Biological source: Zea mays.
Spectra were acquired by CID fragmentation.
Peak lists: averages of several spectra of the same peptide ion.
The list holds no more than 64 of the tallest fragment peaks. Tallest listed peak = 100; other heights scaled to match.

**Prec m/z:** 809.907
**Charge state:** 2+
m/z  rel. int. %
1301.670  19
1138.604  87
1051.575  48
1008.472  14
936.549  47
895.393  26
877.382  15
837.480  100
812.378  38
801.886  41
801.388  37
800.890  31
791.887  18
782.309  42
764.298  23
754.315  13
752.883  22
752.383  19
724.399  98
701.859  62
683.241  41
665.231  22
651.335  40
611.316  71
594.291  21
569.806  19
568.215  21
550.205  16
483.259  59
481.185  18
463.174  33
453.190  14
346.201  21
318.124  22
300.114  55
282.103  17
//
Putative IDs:
  DTTYSDVLLQHAQK, near certain
PTMs: none; Monoisotopic mass: 1617.7999 Da; Residues whose order the peaks leave open: A12-K14
Marked peaks:
b3-H2O: 300.11
b3: 318.12
y3: 346.20
a4: 453.19
b4-H2O: 463.17
b4: 481.19
y4: 483.26
b5-H2O: 550.21
b5: 568.22
y10²⁺: 569.81
y5-NH3: 594.29
y5: 611.32
y11²⁺: 651.34
b6-H2O: 665.23
b6: 683.24
y12²⁺: 701.86
y6: 724.40
y13²⁺: 752.38
y13²⁺ M+1: 752.88
a7: 754.32
b7-H2O: 764.30
b7: 782.31
p-H2O²⁺: 800.89
p-NH3²⁺: 801.39
p-NH3²⁺ M+1: 801.89
y7: 837.48
b8-H2O: 877.38
b8: 895.39
y8: 936.55
b9: 1008.47
y9: 1051.58
y10: 1138.60
y11: 1301.67